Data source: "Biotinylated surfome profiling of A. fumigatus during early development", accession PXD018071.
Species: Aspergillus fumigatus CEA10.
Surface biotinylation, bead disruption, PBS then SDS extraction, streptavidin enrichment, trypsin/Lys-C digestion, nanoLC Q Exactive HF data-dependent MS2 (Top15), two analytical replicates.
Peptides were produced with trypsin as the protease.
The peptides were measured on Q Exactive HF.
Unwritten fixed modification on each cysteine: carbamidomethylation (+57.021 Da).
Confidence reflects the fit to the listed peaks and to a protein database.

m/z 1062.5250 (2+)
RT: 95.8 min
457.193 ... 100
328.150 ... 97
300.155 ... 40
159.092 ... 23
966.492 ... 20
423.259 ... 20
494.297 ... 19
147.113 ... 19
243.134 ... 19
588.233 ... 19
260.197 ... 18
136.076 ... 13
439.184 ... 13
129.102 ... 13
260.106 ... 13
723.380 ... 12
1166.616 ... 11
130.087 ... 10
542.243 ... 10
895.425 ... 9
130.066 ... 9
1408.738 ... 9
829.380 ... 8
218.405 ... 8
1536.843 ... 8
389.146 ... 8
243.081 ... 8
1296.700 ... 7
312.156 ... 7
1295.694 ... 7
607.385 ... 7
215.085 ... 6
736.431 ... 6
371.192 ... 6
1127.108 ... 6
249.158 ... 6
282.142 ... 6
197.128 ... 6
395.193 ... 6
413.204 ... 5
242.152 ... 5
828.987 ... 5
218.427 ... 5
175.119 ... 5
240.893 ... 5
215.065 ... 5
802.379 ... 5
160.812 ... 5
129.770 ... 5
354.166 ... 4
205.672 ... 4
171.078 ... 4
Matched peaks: 147.113 = y1 +K; 260.197 = y2 +L; 423.259 = y3 +Y; 494.297 = y4 +A; 607.385 = y5 +L; 736.431 = y6 +E; 1166.616 = y10; 1295.694 = y11 +E; 1408.738 = y12 +I; 1536.843 = y13 +Q; 215.065 = b2 +(fo)-AD; 328.150 = b3 +L; 457.193 = b4 +E; 588.233 = b5 +M; 829.380 = b7 +QI; 129.102 = y1-18; 130.087 = y1-17; 439.184 = b4-18; 300.155 = a3; 242.152 = internal QI; 243.134 = internal LE; 260.106 = internal MQ; 371.192 = internal QIE; 389.146 = internal EMQ; 136.076 = imm. Y; 1296.700 = y11 isotope
Assignment: (fo)-ADLEMQIESLTEELAYLK
Estimated probability: 0.85
Mods: formylation on the N-terminus | Molecular formula: C93H150N20O34S | Monoisotopic mass: 2123.0344 Da | Precursor error: +0.5 ppm | Matched intensity: 72% | Backbone bonds with an ion: 13 of 17 | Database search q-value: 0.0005 | Species: Homo sapiens | Observed mass: 2123.035 Da | Order not shown by the fragments: A1-D2, S9-E12